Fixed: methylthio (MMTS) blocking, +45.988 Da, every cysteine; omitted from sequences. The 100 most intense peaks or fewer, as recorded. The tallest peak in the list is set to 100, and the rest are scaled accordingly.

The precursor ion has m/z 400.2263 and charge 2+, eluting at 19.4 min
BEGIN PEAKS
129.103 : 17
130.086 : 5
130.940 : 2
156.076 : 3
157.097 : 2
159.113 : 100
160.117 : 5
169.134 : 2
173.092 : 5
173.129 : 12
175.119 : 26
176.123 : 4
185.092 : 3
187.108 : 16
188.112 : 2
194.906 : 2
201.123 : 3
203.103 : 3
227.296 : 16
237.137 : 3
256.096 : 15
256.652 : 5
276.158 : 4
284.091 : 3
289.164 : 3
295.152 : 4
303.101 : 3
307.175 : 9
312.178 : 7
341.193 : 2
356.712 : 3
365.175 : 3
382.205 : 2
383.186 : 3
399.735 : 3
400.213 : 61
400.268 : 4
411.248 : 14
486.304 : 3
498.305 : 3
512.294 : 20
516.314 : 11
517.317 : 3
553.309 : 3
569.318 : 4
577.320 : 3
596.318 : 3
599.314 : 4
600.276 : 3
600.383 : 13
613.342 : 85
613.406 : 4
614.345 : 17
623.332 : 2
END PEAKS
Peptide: SVTTVHR - secure, 99%
PTMs: none; Chemical formula: C33H58N12O11; Calculated mass: 798.4348 Da; Error: +4.1 ppm; Matched intensity: 61%; Cleavages seen: 6 of 6; Measured neutral mass: 798.438 Da; Order not fixed by the main ion series: none
Peak annotations: y1 at 175.119, y2 at 312.178, y3 at 411.248, y4 at 512.294, y4^2+ at 256.652, y5 at 613.342, y5^2+ at 307.175, y6^2+ at 356.712, b2 at 187.108, y2-NH3 at 295.152, y5-NH3 at 596.318, a2 at 159.113, int(VT-CO) at 173.129, int(TT-H2O) at 185.092, int(VT) at 201.123, int(TT) at 203.103, int(VH) at 237.137, a2 13C at 160.117, y1 13C at 176.123, b2 13C at 188.112, y5 13C at 614.345

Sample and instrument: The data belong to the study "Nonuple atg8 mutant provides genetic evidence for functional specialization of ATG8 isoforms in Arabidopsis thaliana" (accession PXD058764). The sample was taken from Arabidopsis thaliana. Sample details: strain: Col-0; material: seedlings, 7-day-old; extract: streptavidin pull-down of biotinylated proteins, on-bead trypsin digest. Protein cleavage by trypsin. Note that the data were acquired on Orbitrap Exploris 480 with HCD fragmentation.